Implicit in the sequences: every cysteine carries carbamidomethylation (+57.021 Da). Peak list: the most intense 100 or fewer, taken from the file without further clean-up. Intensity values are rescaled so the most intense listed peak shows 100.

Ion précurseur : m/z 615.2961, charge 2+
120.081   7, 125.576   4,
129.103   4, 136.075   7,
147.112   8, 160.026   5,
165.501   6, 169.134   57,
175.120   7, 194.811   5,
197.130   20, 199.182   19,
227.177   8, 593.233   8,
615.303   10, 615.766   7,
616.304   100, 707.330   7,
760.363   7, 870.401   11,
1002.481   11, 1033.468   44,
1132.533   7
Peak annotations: 169.134 is a2+ | 1033.468 is y8+ | 197.130 is b2+ | 870.401 is y7+ | 147.112 is y1+ | 1132.533 is y9+ | 136.075 is Y immonium | 707.330 is y6+ | 129.103 is y1-H2O+
Ranking:
- PVYYDWTSAK (prob. 99%)
PTMs: none
Formula: C59H80N12O17
Share of listed intensity explained: 45%
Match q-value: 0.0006
Organism: Trichoplusia ni
Order not shown by the fragments: D5-A9

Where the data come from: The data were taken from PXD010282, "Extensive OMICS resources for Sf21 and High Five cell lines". Organisms in this study: Spodoptera frugiperda and Trichoplusia ni. Conditions of this sample: strain: High Five; material: cells; extract: tryptic peptides, high pH reversed-phase prefractionated; method: MaxQuant Andromeda peak list, HCD FTMS. The digestion used trypsin. Charge deconvolution was applied to those fragments whose charge was readable.